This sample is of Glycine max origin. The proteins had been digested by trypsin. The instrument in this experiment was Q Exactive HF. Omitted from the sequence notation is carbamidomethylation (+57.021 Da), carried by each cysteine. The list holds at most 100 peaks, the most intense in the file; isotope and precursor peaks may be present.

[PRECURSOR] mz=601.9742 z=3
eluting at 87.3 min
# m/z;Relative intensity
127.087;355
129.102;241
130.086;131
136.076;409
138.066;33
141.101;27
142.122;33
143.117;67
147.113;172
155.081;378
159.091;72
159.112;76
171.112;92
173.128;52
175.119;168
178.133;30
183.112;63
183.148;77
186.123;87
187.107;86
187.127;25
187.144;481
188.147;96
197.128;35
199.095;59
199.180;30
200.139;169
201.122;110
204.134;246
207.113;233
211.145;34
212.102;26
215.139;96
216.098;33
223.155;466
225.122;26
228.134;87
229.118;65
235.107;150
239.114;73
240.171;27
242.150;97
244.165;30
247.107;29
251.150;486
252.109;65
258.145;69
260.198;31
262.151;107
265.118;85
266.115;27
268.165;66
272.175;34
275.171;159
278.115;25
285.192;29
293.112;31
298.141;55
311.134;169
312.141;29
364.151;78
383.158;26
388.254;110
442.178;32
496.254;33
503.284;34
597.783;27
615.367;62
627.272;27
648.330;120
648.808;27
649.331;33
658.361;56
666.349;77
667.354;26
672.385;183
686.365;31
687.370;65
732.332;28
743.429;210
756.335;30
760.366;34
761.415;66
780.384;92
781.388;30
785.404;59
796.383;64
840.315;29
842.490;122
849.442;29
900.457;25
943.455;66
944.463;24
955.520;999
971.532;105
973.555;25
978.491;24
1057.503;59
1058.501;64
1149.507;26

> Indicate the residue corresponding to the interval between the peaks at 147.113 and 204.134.
The distance between the peaks is 57.021, which fits the residue mass of glycine (G), 57.021.

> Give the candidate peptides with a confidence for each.
  GPLQLTHNYNYDLAGK | 0.99

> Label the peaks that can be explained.
a2: 127.087
y1-H2O: 129.102
y1-NH3: 130.086
imm Y: 136.076
y1: 147.113
b2: 155.081
y2-H2O: 186.123
y2-NH3: 187.107
y2-H2O M+1: 187.127
y2: 204.134
a3: 240.171
int. LAG: 242.150
y3-NH3: 258.145
b3: 268.165
y3: 275.171
y4: 388.254
y5: 503.284
y10++: 597.783
y6-H2O: 648.330
y6-H2O M+1: 649.331
y6: 666.349
y6 M+1: 667.354
y13-NH3++: 760.366
y7: 780.384
y7 M+1: 781.388
y8: 943.455
y8 M+1: 944.463
y9: 1057.503
y9 M+1: 1058.501

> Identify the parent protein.
Glycoside hydrolase family 19 catalytic domain-containing protein (LOC100799642, I1J8E1), residues 145 to 160.

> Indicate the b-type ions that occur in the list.
b2 and b3.

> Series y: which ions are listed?
y1, y2, y3, y4, y5, y6, y7, y8, y9 and y10.